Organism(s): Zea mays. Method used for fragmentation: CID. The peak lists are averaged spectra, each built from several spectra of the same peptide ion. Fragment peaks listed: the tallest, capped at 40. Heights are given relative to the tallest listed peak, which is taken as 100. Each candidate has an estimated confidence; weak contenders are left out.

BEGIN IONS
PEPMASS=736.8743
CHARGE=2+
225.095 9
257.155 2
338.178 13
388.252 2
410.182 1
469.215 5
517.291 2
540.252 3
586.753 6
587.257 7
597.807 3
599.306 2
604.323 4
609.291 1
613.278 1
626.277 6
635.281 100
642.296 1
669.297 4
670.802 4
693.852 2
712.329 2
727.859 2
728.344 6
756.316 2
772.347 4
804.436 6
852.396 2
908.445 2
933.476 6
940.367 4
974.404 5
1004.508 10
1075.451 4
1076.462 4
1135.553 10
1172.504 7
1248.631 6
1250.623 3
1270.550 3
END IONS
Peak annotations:
| m/z | ion |
|---|---|
| 388.25 | y(3) |
| 517.29 | y(4) |
| 604.32 | y(5) |
| 804.44 | y(7) |
| 933.48 | y(8) |
| 1004.51 | y(9) |
| 1135.55 | y(10) |
| 1248.63 | y(11) |
| 225.10 | b(2) |
| 338.18 | b(3) |
| 469.22 | b(4) |
| 540.25 | b(5) |
| 669.30 | b(6) |
| 756.32 | b(7) |
| 257.16 | y(2)-H2O |
| 727.86 | p-H2O++ |
| 728.34 | p-NH3++ |
Proposed peptides: {"SHLMAESISELQK": "confident, 99%"}
Modified residues: none; Chemical formula: C62H105N17O22S; Share of listed intensity explained: 34%